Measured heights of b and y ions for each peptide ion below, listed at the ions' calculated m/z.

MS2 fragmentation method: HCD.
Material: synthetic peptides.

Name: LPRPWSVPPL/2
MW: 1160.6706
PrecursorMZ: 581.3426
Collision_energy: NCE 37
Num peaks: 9
132.102 2 y1+
211.144 2 b2+
229.155 83 y2+
326.207 100 y3+
367.245 9 b3+
650.377 2 b5+
737.409 29 b6+
836.478 44 b7+
1048.594 2 y9+

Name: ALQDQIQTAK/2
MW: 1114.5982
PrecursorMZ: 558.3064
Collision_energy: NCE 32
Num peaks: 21
147.113 21 y1+
185.128 64 b2+
218.150 21 y2+
280.674 1 y5++
313.187 14 b3+
319.198 64 y3+
344.703 1 y6++
402.217 1 y7++
428.214 8 b4+
447.256 65 y4+
466.246 16 y8++
522.788 6 y9++
556.273 6 b5+
560.340 43 y5+
669.357 3 b6+
688.399 29 y6+
797.415 1 b7+
803.426 100 y7+
898.463 1 b8+
931.484 70 y8+
1044.568 1 y9+

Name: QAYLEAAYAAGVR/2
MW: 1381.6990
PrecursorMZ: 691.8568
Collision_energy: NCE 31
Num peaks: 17
175.119 10 y1+
200.103 29 b2+
331.209 7 y3+
363.166 40 b3+
402.246 10 y4+
473.283 19 y5+
476.250 3 b4+
510.777 1 y10++
605.293 2 b5+
636.346 41 y6+
676.330 1 b6+
707.383 54 y7+
778.421 90 y8+
907.463 100 y9+
1020.547 55 y10+
1183.611 58 y11+
1254.648 8 y12+

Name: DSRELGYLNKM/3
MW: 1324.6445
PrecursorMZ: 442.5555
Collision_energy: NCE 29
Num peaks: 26
150.058 15 y1+
203.066 2 b2+
244.609 5 b4++
253.144 15 y4++
278.153 46 y2+
301.151 4 b5++
329.661 5 b6++
334.675 14 y5++
359.167 7 b3+
363.186 1 y6++
392.196 67 y3+
411.193 2 b7++
419.728 1 y7++
488.210 38 b4+
505.280 76 y4+
562.300 5 y9++
588.804 1 b10++
601.294 24 b5+
605.816 5 y10++
658.315 100 b6+
668.344 20 y5+
725.365 25 y6+
821.379 38 b7+
838.449 1 y7+
934.463 2 b8+
1048.506 1 b9+

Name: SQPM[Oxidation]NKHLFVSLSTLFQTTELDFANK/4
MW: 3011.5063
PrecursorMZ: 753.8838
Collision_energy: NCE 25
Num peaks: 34
147.113 20 y1+
216.098 53 b2+
240.134 4 y4++
261.156 31 y2+
332.193 22 y3+
469.235 8 y8++
476.737 3 b8++
479.261 26 y4+
519.759 12 y9++
550.271 11 b9++
567.299 7 b15+++
583.788 14 y10++
594.288 41 y5+
599.805 15 b10++
616.322 17 b16+++
643.322 11 b11++
657.322 12 y11++
659.008 5 b17+++
692.691 34 b18+++
699.864 19 b12++
707.372 76 y6+
726.373 15 b19+++
764.388 6 y13++
793.903 52 b14++
836.415 61 y7+
850.445 100 b15++
923.980 39 b16++
937.463 78 y8+
952.467 9 b8+
988.009 23 b17++
1038.510 90 y9+
1038.533 90 b18++
1166.569 23 y10+
1313.637 11 y11+

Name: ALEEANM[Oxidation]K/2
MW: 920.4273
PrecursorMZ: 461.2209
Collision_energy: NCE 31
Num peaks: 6
147.113 76 y1+
185.128 95 b2+
294.148 43 y2+
479.228 41 y4+
608.271 42 y5+
737.313 100 y6+

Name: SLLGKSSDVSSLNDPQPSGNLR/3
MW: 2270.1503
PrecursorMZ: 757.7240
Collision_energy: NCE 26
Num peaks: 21
175.119 16 y1+
201.123 15 b2+
322.180 25 y6++
434.735 52 y8++
444.245 5 b9++
459.267 6 y4+
492.249 6 y9++
546.299 8 y5+
549.270 4 y10++
643.352 100 y6+
692.844 5 y13++
702.354 11 b14++
771.411 7 y7+
868.464 82 y8+
887.483 14 b9+
974.515 11 b10+
983.490 15 y9+
1061.547 14 b11+
1097.533 16 y10+
1174.631 7 b12+
1403.701 15 b14+

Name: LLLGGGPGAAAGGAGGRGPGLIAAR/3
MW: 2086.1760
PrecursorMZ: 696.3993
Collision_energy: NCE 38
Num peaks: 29
175.119 37 y1+
227.175 58 b2+
246.156 3 y2+
317.193 4 y3+
340.259 2 b3+
397.281 1 b4+
430.277 3 y4+
512.804 3 y11++
543.361 1 y5+
548.323 3 y12++
576.833 5 y13++
605.344 27 y14++
640.863 28 y15++
667.370 1 b17++
676.381 45 y16++
697.436 3 y7+
711.900 17 y17++
740.411 24 y18++
754.457 11 y8+
772.918 1 b20++
788.937 49 y19++
817.448 21 y20++
845.958 30 y21++
874.469 100 y22++
931.011 51 y23++
987.553 3 y24++
1177.632 1 b16+
1209.681 1 y14+
1280.718 1 y15+

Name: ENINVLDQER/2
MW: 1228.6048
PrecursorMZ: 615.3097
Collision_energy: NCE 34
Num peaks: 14
175.119 22 y1+
244.093 57 b2+
304.162 6 y2+
357.177 9 b3+
432.220 59 y3+
471.220 4 b4+
547.247 48 y4+
570.288 3 b5+
660.331 100 y5+
683.372 1 b6+
759.400 45 y6+
873.442 84 y7+
986.527 26 y8+
1100.569 1 y9+

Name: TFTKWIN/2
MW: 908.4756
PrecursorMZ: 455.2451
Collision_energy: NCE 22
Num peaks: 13
133.061 31 y1+
246.145 2 y2+
249.123 31 b2+
350.171 2 b3+
389.218 1 b6++
404.721 6 y6++
432.224 4 y3+
478.266 2 b4+
560.319 7 y4+
661.367 100 y5+
664.345 5 b5+
777.429 21 b6+
808.435 8 y6+

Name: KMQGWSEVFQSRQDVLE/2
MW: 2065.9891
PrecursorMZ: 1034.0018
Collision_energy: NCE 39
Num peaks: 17
148.060 22 y1+
260.143 52 b2+
261.145 27 y2+
388.201 48 b3+
445.223 20 b4+
603.298 33 y5+
631.302 16 b5+
718.334 7 b6+
759.400 24 y6+
846.432 55 y7+
854.399 20 b14++
904.434 6 y15++
974.490 53 y8+
1121.559 100 y9+
1220.627 69 y10+
1349.670 25 y11+
1436.702 47 y12+

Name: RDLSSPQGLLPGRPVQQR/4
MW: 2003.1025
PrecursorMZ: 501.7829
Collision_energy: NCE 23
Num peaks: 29
175.119 1 y1+
272.135 1 b2+
313.182 9 y8+++
328.672 1 b6++
350.877 3 y9+++
385.219 1 b3+
392.701 4 b7++
420.744 1 y7++
421.212 11 b8++
469.270 100 y8++
472.251 4 b4+
477.754 14 b9++
482.616 41 y13+++
492.276 1 b14+++
511.627 1 y14+++
525.298 1 b15+++
525.812 28 y9++
534.296 6 b10++
559.283 40 b5+
582.354 12 y10++
610.865 69 y11++
627.357 1 y5+
656.336 1 b6+
674.894 9 y12++
723.420 4 y13++
784.395 3 b7+
841.416 10 b8+
954.500 9 b9+
1067.584 1 b10+

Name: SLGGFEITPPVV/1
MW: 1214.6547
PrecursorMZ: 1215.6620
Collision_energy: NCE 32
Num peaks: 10
217.155 1 y2+
314.207 11 y3+
315.166 2 b4+
411.260 100 y4+
462.235 2 b5+
512.308 5 y5+
591.277 3 b6+
704.361 2 b7+
805.409 3 b8+
902.462 1 b9+